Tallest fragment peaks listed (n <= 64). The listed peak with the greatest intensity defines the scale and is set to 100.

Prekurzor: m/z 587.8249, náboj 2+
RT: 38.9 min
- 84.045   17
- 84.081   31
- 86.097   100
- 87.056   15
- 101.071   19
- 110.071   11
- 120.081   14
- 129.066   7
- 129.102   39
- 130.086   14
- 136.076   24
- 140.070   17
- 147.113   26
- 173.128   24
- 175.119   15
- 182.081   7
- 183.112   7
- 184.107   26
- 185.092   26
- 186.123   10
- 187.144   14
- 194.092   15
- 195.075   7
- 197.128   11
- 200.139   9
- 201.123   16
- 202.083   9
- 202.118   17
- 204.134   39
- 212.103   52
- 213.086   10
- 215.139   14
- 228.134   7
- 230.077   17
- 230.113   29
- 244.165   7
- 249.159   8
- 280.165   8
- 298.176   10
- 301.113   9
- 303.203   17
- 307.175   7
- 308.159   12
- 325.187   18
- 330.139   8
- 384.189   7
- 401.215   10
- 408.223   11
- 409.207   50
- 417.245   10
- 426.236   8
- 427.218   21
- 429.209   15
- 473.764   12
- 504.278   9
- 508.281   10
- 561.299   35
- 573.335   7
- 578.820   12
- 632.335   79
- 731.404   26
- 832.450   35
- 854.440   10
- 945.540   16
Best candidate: QTITVAGSNVGK (firm, 99%)
PTMs: none; Chemical formula: C49H87N15O18; Monoisotopic mass: 1173.6354 Da; Intensity explained: 70%; Bonds covered: 10 of 11; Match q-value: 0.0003; Observed mass: 1173.635 Da
Matched peaks:
- imm L/I, 86.097
- y7, 632.335
- b2-H2O, 212.103
- y2, 204.134
- y1-H2O, 129.102
- y6, 561.299
- y9, 832.450
- imm K-NH3, 84.081
- b2, 230.113
- y1, 147.113
- y8, 731.404
- internal-TV-CO, 173.128
- b4-NH3, 427.218
- a1, 101.071
- b3-H2O, 325.187
- y3, 303.203
- a2, 202.118
- imm Q-NH3, 84.045
- internal-TV, 201.123
- y10, 945.540
- imm N, 87.056
- internal-TI-CO, 187.144
- y1-NH3, 130.086
- internal-TI, 215.139
- y7-NH3 2+, 308.159
- precursor-H2O 2+, 578.820
- internal-TI-H2O, 197.128
- b9-H2O, 854.440
- b2-NH3, 213.086
- y2-H2O, 186.123
- y4, 417.245
- y5, 504.278
- internal-SN, 202.083
- b4-H2O, 426.236
- internal-AGSN, 330.139
- internal-AG, 129.066
- internal-TV-H2O, 183.112
- internal-VAG, 228.134

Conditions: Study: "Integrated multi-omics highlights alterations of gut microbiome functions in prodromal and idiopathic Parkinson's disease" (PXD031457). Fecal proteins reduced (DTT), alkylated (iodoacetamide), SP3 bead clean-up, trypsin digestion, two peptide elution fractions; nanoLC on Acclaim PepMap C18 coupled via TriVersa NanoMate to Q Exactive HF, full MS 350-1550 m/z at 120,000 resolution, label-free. The sample: organism: human gut metagenome; material: feces. Digestion enzyme: trypsin. MS instrument: Q Exactive HF.